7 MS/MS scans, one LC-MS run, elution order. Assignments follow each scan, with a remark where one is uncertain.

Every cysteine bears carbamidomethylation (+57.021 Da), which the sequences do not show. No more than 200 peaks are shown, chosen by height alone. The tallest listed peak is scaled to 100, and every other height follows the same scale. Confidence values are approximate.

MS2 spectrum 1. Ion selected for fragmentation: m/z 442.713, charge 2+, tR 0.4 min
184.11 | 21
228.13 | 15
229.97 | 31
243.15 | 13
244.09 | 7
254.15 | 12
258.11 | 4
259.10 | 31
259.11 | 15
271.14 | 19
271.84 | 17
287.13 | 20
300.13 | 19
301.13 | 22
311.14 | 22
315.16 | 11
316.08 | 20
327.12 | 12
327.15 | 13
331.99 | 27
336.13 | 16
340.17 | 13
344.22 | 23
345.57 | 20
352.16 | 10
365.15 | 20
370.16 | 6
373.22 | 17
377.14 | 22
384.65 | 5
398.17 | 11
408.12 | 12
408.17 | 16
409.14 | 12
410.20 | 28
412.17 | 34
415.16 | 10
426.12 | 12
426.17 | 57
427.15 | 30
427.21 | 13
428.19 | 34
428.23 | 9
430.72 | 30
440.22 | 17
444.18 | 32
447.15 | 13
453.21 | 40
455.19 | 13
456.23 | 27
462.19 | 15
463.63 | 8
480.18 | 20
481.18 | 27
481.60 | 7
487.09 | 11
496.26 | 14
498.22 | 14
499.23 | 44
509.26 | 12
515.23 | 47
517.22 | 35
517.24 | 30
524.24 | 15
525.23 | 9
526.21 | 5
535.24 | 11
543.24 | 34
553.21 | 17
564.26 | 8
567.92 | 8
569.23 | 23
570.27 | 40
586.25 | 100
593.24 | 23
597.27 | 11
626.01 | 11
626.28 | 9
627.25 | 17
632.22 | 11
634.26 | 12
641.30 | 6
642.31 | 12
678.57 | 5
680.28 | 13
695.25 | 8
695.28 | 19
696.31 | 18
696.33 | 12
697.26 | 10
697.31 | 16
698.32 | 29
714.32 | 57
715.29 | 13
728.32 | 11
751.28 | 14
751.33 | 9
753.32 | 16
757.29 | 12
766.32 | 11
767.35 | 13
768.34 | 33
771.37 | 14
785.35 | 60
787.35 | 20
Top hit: no confident match

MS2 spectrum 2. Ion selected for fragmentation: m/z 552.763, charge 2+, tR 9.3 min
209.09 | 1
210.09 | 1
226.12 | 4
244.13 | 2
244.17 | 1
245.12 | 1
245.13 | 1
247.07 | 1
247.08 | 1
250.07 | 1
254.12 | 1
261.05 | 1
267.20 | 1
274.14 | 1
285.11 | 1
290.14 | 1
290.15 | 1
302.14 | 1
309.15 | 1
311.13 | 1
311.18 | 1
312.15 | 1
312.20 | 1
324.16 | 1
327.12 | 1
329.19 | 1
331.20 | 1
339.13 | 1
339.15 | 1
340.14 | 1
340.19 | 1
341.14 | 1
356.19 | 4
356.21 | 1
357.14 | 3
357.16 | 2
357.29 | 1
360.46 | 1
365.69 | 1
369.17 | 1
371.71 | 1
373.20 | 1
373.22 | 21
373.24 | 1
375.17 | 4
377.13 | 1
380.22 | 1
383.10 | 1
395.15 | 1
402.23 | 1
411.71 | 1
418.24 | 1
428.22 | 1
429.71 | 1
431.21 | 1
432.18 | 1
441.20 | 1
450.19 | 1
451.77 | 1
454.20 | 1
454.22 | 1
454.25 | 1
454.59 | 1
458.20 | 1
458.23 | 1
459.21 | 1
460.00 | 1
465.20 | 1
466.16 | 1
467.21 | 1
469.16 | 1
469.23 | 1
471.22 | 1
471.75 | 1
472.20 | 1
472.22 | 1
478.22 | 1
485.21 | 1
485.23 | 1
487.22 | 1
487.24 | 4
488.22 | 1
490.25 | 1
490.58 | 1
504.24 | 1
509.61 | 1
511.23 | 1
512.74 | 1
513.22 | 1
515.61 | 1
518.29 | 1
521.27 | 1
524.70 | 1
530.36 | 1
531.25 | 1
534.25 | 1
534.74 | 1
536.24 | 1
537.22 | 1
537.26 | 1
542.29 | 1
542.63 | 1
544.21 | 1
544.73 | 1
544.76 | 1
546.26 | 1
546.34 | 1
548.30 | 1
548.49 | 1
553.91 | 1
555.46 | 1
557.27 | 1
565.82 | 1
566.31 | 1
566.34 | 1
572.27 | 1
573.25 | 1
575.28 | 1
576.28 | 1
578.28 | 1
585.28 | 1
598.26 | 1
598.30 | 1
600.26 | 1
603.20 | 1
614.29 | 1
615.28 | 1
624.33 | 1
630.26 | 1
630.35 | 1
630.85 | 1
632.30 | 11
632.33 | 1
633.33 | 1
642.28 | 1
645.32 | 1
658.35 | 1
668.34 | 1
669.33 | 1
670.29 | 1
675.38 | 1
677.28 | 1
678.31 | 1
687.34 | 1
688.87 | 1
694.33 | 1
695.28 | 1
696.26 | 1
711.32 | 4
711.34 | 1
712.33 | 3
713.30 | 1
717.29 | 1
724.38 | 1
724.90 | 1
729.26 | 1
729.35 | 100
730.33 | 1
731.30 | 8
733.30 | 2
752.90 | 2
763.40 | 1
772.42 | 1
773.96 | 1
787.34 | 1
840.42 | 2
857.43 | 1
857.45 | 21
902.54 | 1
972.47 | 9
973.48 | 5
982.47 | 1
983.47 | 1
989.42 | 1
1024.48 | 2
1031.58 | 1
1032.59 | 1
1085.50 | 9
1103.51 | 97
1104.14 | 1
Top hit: unknown
Several fragments fit a peptide of similar m/z: MDKPGSDPTR (2+), giving b2+ at 247.08 | y3+ at 373.22 | b3+ at 375.17 | b4+ at 472.22 | y5+ at 575.28 | y6+ at 632.30 | y7+ at 729.35 | b7+ at 731.30 | y8+ at 857.45 | y9+ at 972.47

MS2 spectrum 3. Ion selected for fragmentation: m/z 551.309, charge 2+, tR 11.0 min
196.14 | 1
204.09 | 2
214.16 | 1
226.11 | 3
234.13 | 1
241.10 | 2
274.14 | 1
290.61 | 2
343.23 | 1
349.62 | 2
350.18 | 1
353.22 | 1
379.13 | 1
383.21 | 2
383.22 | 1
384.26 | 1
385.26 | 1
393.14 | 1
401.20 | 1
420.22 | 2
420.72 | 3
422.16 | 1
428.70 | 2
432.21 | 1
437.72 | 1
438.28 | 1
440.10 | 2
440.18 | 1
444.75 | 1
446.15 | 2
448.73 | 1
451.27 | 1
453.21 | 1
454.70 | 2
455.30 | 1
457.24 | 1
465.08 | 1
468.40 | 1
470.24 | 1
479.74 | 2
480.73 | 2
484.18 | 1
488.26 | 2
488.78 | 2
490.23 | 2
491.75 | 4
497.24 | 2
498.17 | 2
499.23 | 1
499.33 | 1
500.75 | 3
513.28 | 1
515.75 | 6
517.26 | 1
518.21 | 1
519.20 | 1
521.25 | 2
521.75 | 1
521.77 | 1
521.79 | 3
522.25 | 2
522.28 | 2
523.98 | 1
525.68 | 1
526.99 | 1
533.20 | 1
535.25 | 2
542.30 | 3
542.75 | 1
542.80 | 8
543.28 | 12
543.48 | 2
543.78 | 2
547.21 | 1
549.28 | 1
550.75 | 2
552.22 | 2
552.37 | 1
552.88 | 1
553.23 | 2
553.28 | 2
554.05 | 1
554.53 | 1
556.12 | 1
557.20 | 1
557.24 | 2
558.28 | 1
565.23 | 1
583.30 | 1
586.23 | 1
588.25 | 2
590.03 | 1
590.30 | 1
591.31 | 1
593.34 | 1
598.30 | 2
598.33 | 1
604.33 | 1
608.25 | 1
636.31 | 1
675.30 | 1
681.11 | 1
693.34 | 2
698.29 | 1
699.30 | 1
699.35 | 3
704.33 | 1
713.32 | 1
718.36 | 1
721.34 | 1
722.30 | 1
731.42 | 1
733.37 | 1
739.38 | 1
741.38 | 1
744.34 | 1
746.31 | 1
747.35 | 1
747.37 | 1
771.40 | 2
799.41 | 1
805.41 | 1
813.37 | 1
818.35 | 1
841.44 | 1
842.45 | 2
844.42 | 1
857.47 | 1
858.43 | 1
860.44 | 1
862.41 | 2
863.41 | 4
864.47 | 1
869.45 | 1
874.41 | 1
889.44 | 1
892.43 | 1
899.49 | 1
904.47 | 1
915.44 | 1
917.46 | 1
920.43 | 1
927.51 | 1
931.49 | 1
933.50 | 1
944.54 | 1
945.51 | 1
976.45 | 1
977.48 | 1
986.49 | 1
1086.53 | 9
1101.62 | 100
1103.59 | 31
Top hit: none found

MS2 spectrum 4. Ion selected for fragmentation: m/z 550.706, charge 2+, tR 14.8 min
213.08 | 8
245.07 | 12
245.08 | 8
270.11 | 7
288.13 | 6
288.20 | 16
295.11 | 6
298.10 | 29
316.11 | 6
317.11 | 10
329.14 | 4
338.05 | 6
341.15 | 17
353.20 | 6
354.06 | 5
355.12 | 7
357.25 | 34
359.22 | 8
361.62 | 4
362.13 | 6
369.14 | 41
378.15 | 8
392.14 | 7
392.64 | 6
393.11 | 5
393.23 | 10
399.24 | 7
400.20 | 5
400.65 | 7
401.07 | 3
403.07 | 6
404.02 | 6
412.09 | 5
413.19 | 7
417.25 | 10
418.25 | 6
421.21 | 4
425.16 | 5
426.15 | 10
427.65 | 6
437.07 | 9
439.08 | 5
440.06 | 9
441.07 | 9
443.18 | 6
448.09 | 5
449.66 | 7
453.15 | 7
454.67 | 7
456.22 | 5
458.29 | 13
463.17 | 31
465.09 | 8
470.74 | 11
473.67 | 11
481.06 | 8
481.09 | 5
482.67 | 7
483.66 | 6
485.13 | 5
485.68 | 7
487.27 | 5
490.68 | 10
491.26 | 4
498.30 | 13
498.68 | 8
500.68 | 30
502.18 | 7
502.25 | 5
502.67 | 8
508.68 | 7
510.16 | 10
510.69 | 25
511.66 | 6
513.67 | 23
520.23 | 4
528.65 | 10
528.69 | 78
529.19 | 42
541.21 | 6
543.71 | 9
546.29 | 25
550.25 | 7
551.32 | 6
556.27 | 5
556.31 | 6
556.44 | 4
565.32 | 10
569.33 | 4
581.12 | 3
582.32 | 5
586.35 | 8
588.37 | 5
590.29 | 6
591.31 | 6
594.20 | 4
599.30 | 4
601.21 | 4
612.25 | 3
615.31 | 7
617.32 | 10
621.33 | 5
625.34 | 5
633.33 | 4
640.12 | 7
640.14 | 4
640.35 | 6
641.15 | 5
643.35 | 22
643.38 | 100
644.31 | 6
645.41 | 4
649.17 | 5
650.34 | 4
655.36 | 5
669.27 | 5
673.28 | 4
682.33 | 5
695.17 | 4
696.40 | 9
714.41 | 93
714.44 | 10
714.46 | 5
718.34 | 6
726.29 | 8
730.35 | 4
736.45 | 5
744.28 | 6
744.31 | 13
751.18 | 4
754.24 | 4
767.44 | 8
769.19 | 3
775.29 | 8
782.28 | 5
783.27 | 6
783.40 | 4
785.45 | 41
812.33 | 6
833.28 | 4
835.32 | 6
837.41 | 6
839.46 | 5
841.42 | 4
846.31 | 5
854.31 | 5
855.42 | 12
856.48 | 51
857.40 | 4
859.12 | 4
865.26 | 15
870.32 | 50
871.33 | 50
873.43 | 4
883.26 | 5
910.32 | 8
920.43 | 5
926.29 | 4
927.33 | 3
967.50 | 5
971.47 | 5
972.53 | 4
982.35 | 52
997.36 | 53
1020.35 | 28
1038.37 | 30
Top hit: unassigned
Several fragments fit a peptide of similar m/z: EDAAAGQTPIK (2+), giving b2+ at 245.08 | y3+ at 357.25 | y4+ at 458.29 | y5+ at 586.35 | y6+ at 643.38 | b8+ at 744.31 | y8+ at 785.45

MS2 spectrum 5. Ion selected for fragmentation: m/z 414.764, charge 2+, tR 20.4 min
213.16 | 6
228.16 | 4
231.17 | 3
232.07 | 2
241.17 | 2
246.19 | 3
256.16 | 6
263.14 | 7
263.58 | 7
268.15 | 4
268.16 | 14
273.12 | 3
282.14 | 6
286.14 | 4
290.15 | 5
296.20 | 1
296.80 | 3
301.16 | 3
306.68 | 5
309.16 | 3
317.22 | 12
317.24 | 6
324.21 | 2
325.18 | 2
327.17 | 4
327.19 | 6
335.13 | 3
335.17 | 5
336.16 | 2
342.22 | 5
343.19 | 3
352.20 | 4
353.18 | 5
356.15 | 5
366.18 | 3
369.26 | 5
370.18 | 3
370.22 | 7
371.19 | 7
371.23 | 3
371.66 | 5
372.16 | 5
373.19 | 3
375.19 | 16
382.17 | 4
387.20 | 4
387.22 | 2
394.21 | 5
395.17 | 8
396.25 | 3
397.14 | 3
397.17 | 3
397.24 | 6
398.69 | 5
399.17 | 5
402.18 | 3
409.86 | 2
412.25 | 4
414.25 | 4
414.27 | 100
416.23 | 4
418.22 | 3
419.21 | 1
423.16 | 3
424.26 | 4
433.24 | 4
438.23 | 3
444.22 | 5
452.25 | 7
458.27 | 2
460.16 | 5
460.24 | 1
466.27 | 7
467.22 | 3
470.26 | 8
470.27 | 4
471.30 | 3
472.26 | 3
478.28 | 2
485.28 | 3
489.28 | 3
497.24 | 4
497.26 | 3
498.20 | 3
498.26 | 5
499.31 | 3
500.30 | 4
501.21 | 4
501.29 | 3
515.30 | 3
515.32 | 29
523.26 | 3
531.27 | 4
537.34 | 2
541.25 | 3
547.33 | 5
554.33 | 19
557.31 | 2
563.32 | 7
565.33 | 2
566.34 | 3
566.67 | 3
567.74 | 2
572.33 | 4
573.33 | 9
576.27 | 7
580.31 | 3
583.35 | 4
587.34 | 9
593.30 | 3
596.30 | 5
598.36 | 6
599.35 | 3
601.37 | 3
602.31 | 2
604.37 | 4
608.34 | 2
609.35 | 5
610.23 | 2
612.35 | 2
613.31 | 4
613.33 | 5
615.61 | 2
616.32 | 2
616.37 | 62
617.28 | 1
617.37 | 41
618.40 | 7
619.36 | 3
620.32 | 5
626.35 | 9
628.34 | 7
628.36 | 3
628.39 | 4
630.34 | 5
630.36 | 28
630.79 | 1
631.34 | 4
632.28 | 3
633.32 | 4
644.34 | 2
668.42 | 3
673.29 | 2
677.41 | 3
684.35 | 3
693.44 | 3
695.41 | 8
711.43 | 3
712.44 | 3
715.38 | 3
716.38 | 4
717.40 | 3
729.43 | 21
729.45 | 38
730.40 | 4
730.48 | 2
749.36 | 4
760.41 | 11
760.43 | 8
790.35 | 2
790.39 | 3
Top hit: VLTTPAVK (65%)
Ions assigned: b2+ at 213.16 | internal PAV at 268.16 | b3-H2O+ at 296.20 | y3+ at 317.22 | b4-H2O+ at 397.24 | y5+ at 515.32 | b6-H2O+ at 565.33 | b6+ at 583.35 | y6-H2O+ at 598.36 | y6+ at 616.37 | y6+ M+1 at 617.37 | y7-H2O+ at 711.43 | y7-NH3+ at 712.44 | y7+ at 729.45

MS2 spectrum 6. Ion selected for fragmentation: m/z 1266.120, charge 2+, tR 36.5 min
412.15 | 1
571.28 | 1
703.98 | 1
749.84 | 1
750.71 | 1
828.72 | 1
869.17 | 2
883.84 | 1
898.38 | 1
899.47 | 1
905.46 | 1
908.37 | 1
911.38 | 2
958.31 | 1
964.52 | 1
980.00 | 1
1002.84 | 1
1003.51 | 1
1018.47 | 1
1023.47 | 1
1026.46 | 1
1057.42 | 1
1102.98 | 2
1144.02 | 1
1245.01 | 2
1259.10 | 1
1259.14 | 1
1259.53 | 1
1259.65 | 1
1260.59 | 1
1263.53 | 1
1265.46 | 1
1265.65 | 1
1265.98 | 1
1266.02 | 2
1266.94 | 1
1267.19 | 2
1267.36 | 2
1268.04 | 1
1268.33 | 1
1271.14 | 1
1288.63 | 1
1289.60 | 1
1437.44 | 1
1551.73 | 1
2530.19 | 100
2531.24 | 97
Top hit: unknown

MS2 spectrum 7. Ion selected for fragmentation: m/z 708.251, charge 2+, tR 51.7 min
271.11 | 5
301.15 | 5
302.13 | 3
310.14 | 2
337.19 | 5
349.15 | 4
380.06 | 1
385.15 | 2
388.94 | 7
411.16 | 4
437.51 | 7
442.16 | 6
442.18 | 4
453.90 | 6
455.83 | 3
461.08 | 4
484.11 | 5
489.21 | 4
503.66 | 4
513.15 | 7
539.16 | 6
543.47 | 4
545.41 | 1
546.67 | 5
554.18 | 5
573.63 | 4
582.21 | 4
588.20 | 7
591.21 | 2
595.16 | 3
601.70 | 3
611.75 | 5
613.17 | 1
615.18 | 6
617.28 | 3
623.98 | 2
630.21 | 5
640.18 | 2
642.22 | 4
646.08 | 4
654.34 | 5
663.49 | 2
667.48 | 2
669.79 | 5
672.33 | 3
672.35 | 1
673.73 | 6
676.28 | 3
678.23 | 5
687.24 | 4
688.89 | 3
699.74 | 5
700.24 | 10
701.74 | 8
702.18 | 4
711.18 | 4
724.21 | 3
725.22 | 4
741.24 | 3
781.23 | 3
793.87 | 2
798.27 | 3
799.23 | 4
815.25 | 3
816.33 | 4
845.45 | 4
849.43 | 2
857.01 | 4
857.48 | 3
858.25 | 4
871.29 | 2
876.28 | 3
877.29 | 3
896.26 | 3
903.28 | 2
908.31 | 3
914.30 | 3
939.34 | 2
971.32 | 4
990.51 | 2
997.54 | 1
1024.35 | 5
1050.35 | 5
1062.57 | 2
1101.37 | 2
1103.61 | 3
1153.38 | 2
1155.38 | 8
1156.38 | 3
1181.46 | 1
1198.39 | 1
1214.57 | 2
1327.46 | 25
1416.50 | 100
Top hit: unknown

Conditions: The sample originates from Caulobacter vibrioides NA1000. Caulobacter vibrioides strains with mutated or truncated PcoB (outer membrane copper transporter) and PcoA were compared by proteomics of periplasmic/outer membrane fractions. The study asks how the PcoB N-terminal domain affects PcoA and PcoB abundance and stability. Conditions of this sample: strain: NA1000; medium: PYE. Protease for the digest: trypsin. Source instrument: timsTOF Pro.